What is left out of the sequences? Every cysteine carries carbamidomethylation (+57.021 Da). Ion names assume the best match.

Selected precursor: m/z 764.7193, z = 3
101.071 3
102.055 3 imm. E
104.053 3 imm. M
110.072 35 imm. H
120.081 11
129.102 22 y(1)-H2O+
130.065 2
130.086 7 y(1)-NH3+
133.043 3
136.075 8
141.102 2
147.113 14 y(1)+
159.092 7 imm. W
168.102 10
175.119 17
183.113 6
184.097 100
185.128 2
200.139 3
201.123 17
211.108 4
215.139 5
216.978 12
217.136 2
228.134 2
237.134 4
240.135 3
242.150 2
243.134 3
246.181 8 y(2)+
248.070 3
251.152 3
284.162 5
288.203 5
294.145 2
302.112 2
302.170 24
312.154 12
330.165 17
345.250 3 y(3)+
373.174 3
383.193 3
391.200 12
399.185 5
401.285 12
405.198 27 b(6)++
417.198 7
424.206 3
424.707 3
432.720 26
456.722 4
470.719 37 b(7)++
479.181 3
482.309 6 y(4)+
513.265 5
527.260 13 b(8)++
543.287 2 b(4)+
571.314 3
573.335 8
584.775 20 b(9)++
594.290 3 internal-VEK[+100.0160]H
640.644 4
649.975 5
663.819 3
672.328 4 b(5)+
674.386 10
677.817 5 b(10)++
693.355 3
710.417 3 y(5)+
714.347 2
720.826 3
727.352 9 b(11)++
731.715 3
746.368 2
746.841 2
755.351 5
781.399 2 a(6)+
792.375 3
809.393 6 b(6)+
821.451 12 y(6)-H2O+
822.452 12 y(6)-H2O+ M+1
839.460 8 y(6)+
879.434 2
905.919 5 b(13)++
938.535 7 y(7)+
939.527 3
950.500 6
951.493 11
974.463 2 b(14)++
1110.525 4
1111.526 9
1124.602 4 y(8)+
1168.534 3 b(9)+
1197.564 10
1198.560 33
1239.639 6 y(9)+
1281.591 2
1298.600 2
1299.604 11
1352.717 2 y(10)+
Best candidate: RKEEEHMIDWVEK[+100.0160]HVVK
Conf.: 0.99
Not ruled out: none
Calculated monoisotopic mass: 2291.1369 Da
Precursor mass error: -0.3 ppm
Intensity explained: 36%
Cleavages seen: 13 of 16
Protein's organism: Mus musculus
Order not shown by the fragments: R1-E4

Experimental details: Sample species: Mus musculus. Recorded for this sample: strain: C57BL/6; material: brain tissue; treatment: sham (saline injection); time: 3 days after surgery; extract: succinyllysine-enriched peptides. Proteins were digested with trypsin. Spectra were acquired by HCD fragmentation; the instrument was Q Exactive HF.